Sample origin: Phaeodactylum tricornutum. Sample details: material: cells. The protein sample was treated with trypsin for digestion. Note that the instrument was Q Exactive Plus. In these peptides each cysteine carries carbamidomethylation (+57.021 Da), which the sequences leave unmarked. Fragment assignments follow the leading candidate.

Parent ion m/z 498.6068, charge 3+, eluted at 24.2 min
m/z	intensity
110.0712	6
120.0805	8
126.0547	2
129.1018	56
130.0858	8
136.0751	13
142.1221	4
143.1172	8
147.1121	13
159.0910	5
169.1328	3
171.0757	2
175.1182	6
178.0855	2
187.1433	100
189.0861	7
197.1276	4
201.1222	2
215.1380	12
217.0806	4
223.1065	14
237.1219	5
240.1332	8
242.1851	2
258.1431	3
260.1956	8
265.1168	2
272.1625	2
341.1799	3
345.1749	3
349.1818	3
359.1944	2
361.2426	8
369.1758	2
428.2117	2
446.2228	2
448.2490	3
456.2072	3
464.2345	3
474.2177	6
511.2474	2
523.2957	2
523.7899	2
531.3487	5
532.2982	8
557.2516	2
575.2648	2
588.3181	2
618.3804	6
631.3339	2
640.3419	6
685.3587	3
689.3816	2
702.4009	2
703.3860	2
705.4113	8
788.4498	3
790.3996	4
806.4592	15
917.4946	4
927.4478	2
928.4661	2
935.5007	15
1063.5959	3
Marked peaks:
y1: 147.1121
y2: 260.1956
y3: 361.2426
y5: 531.3487
y6: 618.3804
y7: 705.4113
y8: 806.4592
y9: 935.5007
y10: 1063.5959
y10²⁺: 532.2982
y12²⁺: 640.3419
b2: 215.1380
y1-H2O: 129.1018
y1-NH3: 130.0858
y2-H2O: 242.1851
y8-H2O: 788.4498
y9-H2O: 917.4946
y10-H2O²⁺: 523.2957
y10-NH3²⁺: 523.7899
y12-H2O²⁺: 631.3339
b2-H2O: 197.1276
a2: 187.1433
int(TS-H2O): 171.0757
int(TS): 189.0861
int(LS): 201.1222
int(SE): 217.0806
int(EK-H2O): 240.1332
int(EK): 258.1431
int(SEK): 345.1749
int(KETS): 446.2228
int(SEKE): 474.2177
Peptide candidates:
  TLSEKETSSGLTLK [99%]
Molecular formula: C63H112N16O25
Theoretical neutral mass: 1492.7985 Da
Mass error: +0.1 ppm
Explained intensity: 73%
Bond coverage: 10 of 13
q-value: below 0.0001
Source protein: Uncharacterized protein (PTTT1_LOCUS32758, A0A8J9SCQ9)
Organism: Phaeodactylum tricornutum
Precursor neutral mass: 1492.799 Da